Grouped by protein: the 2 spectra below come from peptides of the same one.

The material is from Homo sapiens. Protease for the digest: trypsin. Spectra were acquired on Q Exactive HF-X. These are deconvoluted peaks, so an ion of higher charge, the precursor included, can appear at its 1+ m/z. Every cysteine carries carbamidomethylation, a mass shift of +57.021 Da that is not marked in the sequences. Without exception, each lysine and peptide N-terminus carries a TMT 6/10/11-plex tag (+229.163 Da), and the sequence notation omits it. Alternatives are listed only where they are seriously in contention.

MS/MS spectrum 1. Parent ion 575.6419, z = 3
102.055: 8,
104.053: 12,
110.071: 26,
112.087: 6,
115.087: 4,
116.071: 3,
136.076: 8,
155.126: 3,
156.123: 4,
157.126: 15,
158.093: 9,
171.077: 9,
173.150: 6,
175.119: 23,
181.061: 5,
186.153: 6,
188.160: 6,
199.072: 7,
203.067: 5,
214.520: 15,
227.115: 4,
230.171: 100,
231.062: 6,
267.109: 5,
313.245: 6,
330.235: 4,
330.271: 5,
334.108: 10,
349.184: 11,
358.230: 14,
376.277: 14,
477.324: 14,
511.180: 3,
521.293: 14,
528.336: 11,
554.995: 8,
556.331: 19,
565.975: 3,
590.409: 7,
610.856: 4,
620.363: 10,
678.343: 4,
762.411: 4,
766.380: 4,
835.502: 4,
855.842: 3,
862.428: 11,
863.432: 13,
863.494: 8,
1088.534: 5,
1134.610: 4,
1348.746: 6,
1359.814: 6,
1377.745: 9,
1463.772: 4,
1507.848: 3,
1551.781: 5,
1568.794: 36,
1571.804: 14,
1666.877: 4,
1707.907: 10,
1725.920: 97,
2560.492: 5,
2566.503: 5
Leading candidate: QYVSRPSSLESSR (0.99)
Fragment annotation:
ion	m/z
immonium E	102.055
immonium R-NH3	112.087
immonium Y	136.076
y(1)-NH3	158.093
y(1)	175.119
cleaved tag	230.171
a(1)	330.235
y(3)	349.184
b(1)	358.230
b(2)	521.293
b(3)	620.363
y(6)	678.343
a(5)	835.502
y(8)	862.428
b(5)	863.494
y(10)-NH3	1088.534
b(8)	1134.610
b(11)	1463.772

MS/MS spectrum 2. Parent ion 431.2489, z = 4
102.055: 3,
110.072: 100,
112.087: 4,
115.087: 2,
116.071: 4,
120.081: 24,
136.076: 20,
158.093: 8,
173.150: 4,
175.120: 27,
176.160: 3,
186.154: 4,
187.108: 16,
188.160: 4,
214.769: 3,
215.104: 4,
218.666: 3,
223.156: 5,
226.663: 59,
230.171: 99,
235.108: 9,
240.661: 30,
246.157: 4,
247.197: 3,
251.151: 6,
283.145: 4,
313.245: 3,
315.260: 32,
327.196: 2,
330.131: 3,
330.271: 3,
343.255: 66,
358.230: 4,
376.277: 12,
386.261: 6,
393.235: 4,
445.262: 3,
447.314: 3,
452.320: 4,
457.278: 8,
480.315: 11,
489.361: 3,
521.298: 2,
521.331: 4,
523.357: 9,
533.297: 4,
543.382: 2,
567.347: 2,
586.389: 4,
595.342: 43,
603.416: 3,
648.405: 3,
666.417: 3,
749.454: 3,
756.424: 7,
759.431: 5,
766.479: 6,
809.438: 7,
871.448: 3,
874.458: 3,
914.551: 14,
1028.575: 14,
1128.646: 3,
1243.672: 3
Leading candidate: LHDVDFYKAR (0.99)
Fragment annotation:
ion	m/z
immonium H	110.072
immonium R-NH3	112.087
immonium F	120.081
immonium Y	136.076
y(1)-NH3	158.093
y(1)	175.120
int(DV-CO)	187.108
int(DV)	215.104
cleaved tag	230.171
b(2)(2+)	240.661
y(2)	246.157
a(1)	315.260
int(DVD)	330.131
b(1)	343.255
a(2)	452.320
y(5)(2+)	457.278
b(2)	480.315
int(YK)	521.331
a(3)	567.347
y(3)-NH3	586.389
b(3)	595.342
y(3)	603.416
y(4)-NH3	749.454
y(4)	766.479
b(5)	809.438
y(6)	1028.575

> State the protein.
Protein Daple (CCDC88C, Q9P219).